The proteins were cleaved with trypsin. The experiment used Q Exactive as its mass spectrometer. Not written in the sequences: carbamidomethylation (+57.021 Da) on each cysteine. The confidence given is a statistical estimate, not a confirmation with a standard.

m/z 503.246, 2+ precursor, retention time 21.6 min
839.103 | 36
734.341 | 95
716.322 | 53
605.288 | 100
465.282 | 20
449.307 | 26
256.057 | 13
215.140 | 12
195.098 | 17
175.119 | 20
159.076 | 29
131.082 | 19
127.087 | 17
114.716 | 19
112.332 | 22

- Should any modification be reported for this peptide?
  No reportable modification.

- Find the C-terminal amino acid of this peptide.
  Arginine (R)

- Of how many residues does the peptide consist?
  Peptide length = 9 residues.

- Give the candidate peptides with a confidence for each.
  TGLETEAER
Match confidence: 98%

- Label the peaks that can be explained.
  y1 = 175.12; y5 = 605.29; y6 = 734.34; b2 = 159.08; y6-H2O = 716.32; a2 = 131.08

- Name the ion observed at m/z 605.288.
  m/z 605.288 is assigned as y5, that is, the last 5 residues (TEAER), charge 1+.

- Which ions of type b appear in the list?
  b2.

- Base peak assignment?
  The m/z 605.288 peak is y5, meaning the last 5 residues (TEAER), charge 1+.